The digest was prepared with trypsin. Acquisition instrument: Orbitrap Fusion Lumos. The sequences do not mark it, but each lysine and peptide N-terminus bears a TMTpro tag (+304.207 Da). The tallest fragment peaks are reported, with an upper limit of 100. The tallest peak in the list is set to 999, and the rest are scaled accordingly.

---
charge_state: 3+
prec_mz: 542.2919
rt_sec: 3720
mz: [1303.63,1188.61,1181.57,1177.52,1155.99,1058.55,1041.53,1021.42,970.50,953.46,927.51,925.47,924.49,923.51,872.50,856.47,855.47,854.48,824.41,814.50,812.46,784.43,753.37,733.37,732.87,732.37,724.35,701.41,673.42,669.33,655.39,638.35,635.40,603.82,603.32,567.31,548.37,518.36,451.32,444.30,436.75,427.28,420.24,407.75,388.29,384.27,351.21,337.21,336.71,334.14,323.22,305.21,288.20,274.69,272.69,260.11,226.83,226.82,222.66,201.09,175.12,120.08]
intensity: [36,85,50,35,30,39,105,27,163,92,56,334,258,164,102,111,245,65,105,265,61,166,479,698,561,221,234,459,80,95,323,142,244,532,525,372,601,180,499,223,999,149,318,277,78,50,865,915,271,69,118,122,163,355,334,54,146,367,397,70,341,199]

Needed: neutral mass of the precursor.
The value is 1623.854 Da, the product of (m/z − 1.00728) and 3.

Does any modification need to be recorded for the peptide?
No.

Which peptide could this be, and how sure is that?
* DFADAELDRIR, near certain, 99%

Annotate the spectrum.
{"436.75": "y7^2", "603.82": "y10^2 iso1", "603.32": "y10^2", "753.37": "b4", "222.66": "y3^2", "567.31": "b2", "175.12": "y1", "655.39": "y5-NH3", "420.24": "b1", "336.71": "y5^2", "855.47": "y7-NH3", "444.30": "y3", "120.08": "imm. F", "784.43": "y6-NH3", "288.20": "y2", "970.50": "y8-NH3", "427.28": "y3-NH3", "638.35": "b3", "305.21": "intact tag", "1041.53": "y9-NH3", "824.41": "b5", "872.50": "y7", "669.33": "b9^2", "953.46": "b6", "1188.61": "y10-NH3", "334.14": "int FAD", "854.48": "y7-H2O", "1181.57": "b8", "1058.55": "y9"}

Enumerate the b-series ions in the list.
b1, b2, b3, b4, b5, b6, b8 and b9.

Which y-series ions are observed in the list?
y1, y2, y3, y5, y7, y9 and y10.